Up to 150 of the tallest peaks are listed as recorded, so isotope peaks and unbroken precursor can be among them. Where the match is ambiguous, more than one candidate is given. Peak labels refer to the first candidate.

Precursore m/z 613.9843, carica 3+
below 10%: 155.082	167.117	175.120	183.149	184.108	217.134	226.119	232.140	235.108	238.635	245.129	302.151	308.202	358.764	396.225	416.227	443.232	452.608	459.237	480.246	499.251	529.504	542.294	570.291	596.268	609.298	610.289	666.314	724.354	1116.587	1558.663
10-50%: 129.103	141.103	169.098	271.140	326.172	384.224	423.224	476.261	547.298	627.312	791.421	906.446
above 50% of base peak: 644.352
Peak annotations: 175.120 (y1) | 232.140 (y2) | 476.261 (y4) | 238.635 (y4²⁺) | 547.298 (y5) | 644.352 (y6) | 791.421 (y7) | 906.446 (y8) | 1116.587 (y10) | 271.140 (b2) | 384.224 (b3) | 499.251 (b4) | 570.291 (b5) | 627.312 (b6) | 724.354 (b7) | 459.237 (y4-NH3) | 609.298 (b6-H2O) | 610.289 (b6-NH3) | 129.103 (a1) | 542.294 (a5) | 141.103 (internal PA-CO) | 155.082 (internal GP) | 169.098 (internal PA) | 217.134 (internal FP-CO) | 226.119 (internal AGP) | 245.129 (internal FP) | 302.151 (internal PFG) | 326.172 (internal PLD) | 423.224 (internal PPLD)
Call: [Carbamidomethyl]-VNIDAGPPLDFPAPFGR [likely]
Measured neutral mass: 1838.931 Da

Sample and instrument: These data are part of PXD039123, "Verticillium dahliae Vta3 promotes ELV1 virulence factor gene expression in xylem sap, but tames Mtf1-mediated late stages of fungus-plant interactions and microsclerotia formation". Species sampled: Verticillium dahliae JR2. Experimental condition: strain: JR2; material: mycelium; medium: potato dextrose medium; time: 5 days growth; extract: GFP-Trap pull-down eluate. Digestion protease: trypsin. Instrument = Q Exactive HF. Where isotope peaks gave a fragment's charge, it was converted to its singly charged m/z.